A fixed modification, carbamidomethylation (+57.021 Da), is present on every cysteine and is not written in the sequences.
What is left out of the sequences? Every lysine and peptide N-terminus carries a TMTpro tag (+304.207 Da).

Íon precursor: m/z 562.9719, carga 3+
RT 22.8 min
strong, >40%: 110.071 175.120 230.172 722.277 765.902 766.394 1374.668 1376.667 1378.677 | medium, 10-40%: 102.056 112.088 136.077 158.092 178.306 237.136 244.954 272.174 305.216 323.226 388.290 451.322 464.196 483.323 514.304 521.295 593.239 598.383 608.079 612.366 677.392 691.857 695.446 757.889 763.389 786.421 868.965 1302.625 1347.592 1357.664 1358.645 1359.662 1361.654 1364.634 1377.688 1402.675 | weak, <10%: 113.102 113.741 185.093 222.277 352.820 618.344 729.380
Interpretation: LKDEECER, probability 0.95
Modifications: only the fixed ones | Molecular formula: C58[13C]14H121N15[15N]4O24S | Calculated mass: 1685.8904 Da | Precursor mass error: +2.1 ppm | Explained intensity: 24% | Backbone bonds with an ion: 4 of 7 | Residues the ladder does not order: L1-D3, C6-E7
Fragment annotation:
175.120,y1
464.196,y3
593.239,y4
722.277,y5
483.323,b3^2+
612.366,b5^2+
158.092,y1-17
102.056,E immonium
112.088,R-17 immonium
305.216,cleaved tag

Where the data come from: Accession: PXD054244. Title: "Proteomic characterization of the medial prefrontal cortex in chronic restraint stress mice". organism=Mus musculus. Sample conditions: material: medial prefrontal cortex. Protein digestion was performed with trypsin. The peptides were measured on Orbitrap Fusion Lumos.